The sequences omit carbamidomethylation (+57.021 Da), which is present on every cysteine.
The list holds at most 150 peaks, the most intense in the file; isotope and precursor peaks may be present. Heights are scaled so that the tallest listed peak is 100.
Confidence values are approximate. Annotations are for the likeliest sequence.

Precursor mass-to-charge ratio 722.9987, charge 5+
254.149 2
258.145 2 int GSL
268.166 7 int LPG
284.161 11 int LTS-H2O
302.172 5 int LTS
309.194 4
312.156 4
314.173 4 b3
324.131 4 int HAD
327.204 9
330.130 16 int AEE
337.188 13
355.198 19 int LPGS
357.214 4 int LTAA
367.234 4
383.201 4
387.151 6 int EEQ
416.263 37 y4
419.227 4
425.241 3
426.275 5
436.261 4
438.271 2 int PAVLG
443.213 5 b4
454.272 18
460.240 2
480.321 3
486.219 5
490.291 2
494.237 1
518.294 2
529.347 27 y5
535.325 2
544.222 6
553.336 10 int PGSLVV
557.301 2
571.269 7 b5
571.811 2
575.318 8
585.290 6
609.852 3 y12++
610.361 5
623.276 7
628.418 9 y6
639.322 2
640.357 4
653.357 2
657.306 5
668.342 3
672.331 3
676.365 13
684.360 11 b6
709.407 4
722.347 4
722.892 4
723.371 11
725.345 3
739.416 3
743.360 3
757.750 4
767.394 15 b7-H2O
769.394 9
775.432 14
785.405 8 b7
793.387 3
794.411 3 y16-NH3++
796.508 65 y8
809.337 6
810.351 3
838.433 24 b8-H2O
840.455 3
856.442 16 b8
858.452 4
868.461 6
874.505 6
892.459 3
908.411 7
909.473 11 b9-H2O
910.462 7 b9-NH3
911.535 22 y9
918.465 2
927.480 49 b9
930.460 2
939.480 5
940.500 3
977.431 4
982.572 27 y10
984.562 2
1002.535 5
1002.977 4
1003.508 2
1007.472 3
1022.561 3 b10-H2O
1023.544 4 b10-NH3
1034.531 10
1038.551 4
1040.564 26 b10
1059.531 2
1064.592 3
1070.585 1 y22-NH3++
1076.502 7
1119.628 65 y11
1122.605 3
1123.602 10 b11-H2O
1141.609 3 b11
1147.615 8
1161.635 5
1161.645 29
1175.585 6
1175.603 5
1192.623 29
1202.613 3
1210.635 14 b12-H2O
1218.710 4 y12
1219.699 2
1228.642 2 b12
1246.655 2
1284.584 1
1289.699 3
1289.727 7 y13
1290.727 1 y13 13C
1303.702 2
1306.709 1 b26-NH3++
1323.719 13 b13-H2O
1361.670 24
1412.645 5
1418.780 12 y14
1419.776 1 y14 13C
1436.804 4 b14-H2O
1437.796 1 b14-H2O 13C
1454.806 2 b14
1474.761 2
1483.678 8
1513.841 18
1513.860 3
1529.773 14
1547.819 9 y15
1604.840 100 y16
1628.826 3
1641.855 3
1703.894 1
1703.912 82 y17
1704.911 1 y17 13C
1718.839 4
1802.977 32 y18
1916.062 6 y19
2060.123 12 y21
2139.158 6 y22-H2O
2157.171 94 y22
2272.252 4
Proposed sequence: LAEEQLTAALTSLLPGSLVVGEEAVHADPAVLGALR (confidence 99%)
Calculated monoisotopic mass: 3609.9618 Da | Error: -1.3 ppm | Explained intensity: 66% | Backbone bonds with an ion: 27 of 35 | Protein's organism: Streptomyces rimosus

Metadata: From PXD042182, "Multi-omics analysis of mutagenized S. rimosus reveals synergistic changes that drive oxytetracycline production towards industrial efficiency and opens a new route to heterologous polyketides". In terms of species, the sample is from Streptomyces rimosus subsp. rimosus. Digested with trypsin. The mass spectrometer used for acquisition was Q Exactive HF. Peaks come from MaxQuant's processed lists, in which most multiply charged fragments are given as 1+.